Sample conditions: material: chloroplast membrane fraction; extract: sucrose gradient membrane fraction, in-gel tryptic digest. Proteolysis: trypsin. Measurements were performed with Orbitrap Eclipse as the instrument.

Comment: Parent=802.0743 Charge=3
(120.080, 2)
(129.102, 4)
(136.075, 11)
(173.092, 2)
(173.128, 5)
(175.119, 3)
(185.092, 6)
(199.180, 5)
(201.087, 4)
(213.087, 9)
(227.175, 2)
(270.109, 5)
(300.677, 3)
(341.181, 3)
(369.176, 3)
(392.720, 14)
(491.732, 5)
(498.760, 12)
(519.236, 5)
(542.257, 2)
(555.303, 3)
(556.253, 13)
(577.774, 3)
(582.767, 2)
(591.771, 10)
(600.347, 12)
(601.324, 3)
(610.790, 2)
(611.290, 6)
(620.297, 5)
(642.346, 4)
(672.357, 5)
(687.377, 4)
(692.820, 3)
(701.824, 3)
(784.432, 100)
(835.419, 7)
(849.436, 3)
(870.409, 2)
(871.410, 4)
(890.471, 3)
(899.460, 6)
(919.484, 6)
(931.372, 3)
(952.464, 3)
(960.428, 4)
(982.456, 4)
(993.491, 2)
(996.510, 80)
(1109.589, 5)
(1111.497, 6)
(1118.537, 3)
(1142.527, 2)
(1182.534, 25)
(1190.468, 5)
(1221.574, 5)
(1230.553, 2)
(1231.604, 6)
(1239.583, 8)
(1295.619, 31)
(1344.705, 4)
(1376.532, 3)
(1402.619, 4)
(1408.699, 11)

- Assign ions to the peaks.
  m/z 175.119: y1+ +R
m/z 600.347: y5+
m/z 300.677: y5++
m/z 687.377: y6+ +S
m/z 784.432: y7+ +P
m/z 392.720: y7++
m/z 899.460: y8+ +D
m/z 996.510: y9+ +P
m/z 498.760: y9++
m/z 1109.589: y10+ +I
m/z 555.303: y10++
m/z 601.324: b5+
m/z 672.357: b6+ +A
m/z 835.419: b7+ +Y
m/z 982.456: b8+ +M[+15.9949]
m/z 491.732: b8++
m/z 1111.497: b9+ +E
m/z 556.253: b9++
m/z 1182.534: b10+ +A
m/z 591.771: b10++
m/z 1295.619: b11+ +L
m/z 1408.699: b12+ +I
m/z 1118.537: b10-CH4SO+
m/z 582.767: b10-H2O++
m/z 1344.705: b12-CH4SO+
m/z 173.092: int EA-CO
m/z 185.092: int PS
m/z 199.180: int LI-CO
m/z 201.087: int EA
m/z 213.087: int PD
m/z 227.175: int LI
m/z 136.075: Y immonium

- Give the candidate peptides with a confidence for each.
  KELTEAYM[+15.9949]EALIPDPSPTNIR 99%

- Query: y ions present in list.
  y1, y5, y6, y7, y8, y9 and y10.